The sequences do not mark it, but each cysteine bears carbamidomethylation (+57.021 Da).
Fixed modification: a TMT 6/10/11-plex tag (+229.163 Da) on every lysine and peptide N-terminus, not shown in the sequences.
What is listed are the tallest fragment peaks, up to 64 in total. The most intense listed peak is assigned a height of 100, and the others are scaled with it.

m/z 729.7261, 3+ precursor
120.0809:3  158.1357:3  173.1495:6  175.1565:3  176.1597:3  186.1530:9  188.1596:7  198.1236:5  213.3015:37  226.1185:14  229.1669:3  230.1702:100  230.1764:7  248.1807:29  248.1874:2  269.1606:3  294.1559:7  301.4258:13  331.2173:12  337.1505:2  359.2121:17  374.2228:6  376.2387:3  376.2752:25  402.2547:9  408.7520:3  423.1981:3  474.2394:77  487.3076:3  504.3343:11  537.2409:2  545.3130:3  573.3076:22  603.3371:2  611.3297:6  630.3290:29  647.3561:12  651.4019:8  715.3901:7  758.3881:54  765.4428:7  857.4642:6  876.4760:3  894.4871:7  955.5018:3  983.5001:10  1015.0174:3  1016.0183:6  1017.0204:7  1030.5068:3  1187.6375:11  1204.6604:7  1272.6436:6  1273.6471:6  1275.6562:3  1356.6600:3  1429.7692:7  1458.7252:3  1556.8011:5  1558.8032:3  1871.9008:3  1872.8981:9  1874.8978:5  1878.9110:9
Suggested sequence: EDVGQPQPGRENFQK
Probability correct: 99%
PTMs: only the fixed ones | Theoretical neutral mass: 2186.1486 Da | Precursor error: +3.6 ppm | Share of listed intensity explained: 64% | Backbone bonds with an ion: 11 of 14 | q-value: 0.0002 | Protein's organism: Mus musculus
Peak labels: 376.2752 is y1, 504.3343 is y2, 651.4019 is y3, 765.4428 is y4, 894.4871 is y5, 1204.6604 is y8, 1429.7692 is y10, 715.3901 is y10^2, 857.4642 is y13^2, 359.2121 is b1, 474.2394 is b2, 573.3076 is b3, 630.3290 is b4, 758.3881 is b5, 983.5001 is b7, 487.3076 is y2-NH3, 876.4760 is y5-H2O, 1187.6375 is y8-NH3, 1275.6562 is b10-H2O, 331.2173 is a1, 545.3130 is a3, 955.5018 is a7, 198.1236 is int. QP-CO, 226.1185 is int. QP, 120.0809 is imm. F, 230.1702 is whole tag

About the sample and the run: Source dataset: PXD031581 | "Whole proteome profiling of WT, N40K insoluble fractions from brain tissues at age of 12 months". The sample analysed here came from Mus musculus. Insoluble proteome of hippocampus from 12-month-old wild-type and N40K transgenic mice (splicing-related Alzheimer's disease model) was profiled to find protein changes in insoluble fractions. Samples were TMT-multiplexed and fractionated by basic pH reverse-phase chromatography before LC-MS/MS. The digesting enzyme was trypsin. The spectra come from Q Exactive HF, and fragmentation was by HCD.